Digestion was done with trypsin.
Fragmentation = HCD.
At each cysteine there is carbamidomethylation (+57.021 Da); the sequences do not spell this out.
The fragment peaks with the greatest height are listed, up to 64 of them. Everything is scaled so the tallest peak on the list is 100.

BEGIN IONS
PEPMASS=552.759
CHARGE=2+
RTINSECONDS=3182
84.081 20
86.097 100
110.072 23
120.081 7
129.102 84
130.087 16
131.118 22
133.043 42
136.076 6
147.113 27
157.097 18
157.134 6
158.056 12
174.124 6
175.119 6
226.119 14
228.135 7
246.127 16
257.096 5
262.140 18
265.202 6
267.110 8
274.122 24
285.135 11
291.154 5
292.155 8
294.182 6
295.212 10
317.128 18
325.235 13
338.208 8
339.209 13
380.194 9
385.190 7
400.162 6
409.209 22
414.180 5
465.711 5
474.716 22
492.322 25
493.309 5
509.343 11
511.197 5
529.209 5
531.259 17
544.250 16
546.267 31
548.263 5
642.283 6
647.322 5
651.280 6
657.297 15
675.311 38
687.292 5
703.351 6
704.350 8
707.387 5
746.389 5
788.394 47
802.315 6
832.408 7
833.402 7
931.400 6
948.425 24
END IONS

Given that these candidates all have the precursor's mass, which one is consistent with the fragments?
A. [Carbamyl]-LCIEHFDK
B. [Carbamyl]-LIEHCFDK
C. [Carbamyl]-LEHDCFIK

The answer is A.

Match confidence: 0.99
Assignments: 84.081 Imm-K-NH3, 86.097 Imm-L/I, 110.072 Imm-H, 120.081 Imm-F, 129.102 a1, 130.087 y1-NH3, 133.043 Imm-C(cam), 147.113 y1, 157.097 b1, 246.127 internal CI-CO, 262.140 y2, 267.110 internal EH, 274.122 internal CI, 285.135 internal HF, 317.128 b2, 380.194 internal IEH, 400.162 internal HFD, 409.209 y3, 414.180 internal EHF, 465.711 y7-H2O^2+, 474.716 y7^2+, 544.250 parent-NH3^2+, 546.267 y4, 657.297 y5-H2O, 675.311 y5, 788.394 y6, 931.400 y7-NH3, 948.425 y7